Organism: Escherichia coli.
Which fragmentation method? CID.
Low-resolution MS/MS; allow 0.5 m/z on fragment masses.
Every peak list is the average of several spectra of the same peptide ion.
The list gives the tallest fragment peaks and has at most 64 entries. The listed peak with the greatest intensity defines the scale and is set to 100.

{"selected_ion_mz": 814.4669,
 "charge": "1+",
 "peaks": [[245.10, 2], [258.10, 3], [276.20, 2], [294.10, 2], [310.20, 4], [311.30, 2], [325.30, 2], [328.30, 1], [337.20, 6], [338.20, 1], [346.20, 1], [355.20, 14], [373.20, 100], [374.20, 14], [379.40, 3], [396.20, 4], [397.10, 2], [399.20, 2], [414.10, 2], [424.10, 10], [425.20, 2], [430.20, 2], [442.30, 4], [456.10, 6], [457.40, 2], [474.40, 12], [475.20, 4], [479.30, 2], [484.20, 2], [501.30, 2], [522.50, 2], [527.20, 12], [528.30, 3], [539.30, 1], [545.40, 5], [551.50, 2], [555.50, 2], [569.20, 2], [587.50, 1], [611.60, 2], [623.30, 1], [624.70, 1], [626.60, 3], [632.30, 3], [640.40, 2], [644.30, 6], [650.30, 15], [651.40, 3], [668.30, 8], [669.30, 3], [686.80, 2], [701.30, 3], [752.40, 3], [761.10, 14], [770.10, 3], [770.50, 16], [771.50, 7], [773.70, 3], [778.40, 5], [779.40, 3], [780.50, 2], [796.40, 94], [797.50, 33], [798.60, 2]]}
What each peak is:
y3	373.20
p-H2O	796.40
b7-H2O	650.30
y3-H2O	355.20
y3 13C	374.20
y5-H2O	527.20
y4	474.40
b5-H2O	424.10
y4 13C	475.20
b7-H2O 13C	651.40
y5-H2O 13C	528.30
b5-H2O 13C	425.20
Potential peptides:
#1 LGVATPEK - 99%
Molecular formula: C36H63N9O12; Calculated monoisotopic mass: 813.4596 Da; Explained intensity: 59%; Bonds covered: 2 of 7; Taxon: Escherichia coli